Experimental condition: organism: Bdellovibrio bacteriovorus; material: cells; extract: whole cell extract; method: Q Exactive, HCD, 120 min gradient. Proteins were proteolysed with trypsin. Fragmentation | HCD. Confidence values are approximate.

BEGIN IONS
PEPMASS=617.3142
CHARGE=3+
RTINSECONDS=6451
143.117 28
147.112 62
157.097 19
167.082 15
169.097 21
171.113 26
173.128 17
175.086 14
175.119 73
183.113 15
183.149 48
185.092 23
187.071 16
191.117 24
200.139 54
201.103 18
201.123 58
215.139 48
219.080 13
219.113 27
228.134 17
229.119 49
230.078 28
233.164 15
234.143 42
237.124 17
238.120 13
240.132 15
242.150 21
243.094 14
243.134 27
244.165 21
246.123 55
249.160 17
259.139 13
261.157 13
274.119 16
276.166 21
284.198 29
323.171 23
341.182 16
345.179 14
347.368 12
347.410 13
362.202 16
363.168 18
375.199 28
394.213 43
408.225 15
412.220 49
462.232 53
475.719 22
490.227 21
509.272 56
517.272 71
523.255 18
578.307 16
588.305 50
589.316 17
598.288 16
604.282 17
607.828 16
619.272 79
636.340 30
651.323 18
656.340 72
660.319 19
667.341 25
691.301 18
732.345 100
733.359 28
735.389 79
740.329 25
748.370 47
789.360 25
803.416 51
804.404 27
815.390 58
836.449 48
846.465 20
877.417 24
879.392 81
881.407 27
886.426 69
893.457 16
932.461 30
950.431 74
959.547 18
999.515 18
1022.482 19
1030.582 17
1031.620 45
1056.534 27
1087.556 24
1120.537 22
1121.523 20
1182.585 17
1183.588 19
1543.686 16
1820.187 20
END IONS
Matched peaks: y(1)+ +K 147.112, y(2)+ +N 261.157, y(3)+ +F 408.225, y(4)+ +D 523.255, y(5)+ +I 636.340, y(7)+ +TV 836.449, y(8)+ +Y 999.515, y(10)+ +PS 1183.588, b(2)+ +PA 169.097, b(3)+ +A 240.132, b(4)+ +T 341.182, b(5)+ +A 412.220, b(6)+ +P 509.272, b(8)+ +SA 667.341, b(4)-H2O+ 323.171, b(5)-H2O+ 394.213
Putative peptide: PAATAPSAPSYTVIDFNK
Confidence: 99%
Other possibilities: n/a
Modified residues: none | Chemical formula: C84H128N20O27 | Calculated monoisotopic mass: 1848.9258 Da | Error: -2.7 ppm | Share of listed intensity explained: 15% | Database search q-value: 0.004 | Order not shown by the fragments: P1-A2, S7-A8, P9-S10, T12-V13